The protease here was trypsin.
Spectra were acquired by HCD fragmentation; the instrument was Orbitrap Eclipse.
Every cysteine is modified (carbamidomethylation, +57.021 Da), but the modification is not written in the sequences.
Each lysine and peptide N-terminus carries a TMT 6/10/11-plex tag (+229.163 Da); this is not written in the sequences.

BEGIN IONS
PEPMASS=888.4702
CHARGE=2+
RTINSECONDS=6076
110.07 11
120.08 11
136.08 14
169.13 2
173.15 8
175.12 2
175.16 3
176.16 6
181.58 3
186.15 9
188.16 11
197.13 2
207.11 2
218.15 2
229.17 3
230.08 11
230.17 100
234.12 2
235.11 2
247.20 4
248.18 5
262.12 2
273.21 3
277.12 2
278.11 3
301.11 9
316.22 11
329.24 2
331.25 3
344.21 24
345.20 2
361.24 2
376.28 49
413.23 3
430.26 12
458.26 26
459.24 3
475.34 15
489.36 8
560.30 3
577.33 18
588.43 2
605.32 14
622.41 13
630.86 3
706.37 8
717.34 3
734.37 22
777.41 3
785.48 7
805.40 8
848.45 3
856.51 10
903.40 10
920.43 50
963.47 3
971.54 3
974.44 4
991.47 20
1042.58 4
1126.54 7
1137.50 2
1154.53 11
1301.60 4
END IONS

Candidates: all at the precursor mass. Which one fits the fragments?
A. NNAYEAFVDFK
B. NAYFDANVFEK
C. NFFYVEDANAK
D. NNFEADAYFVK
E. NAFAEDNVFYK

D fits best. Totals of matched b and y ions: 3 for A, 2 for B, 2 for C, 16 for D and 4 for E.

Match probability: 99%
Ion assignments: y1 = 376.28 | y2 = 475.34 | y3 = 622.41 | y4 = 785.48 | y5 = 856.51 | y6 = 971.54 | y7 = 1042.58 | b1 = 344.21 | b2 = 458.26 | b3 = 605.32 | b4 = 734.37 | b5 = 805.40 | b6 = 920.43 | b7 = 991.47 | b8 = 1154.53 | b9 = 1301.60 | b4-NH3 = 717.34 | b6-NH3 = 903.40 | b7-NH3 = 974.44 | b8-NH3 = 1137.50 | a1 = 316.22 | a2 = 430.26 | a3 = 577.33 | a4 = 706.37 | a5 = 777.41 | a7 = 963.47 | a8 = 1126.54 | internal-AY-CO = 207.11 | internal-NF-CO = 234.12 | internal-AY = 235.11 | internal-NF = 262.12 | internal-FE = 277.12 | Imm-F = 120.08 | Imm-Y = 136.08 | cleaved tag = 230.17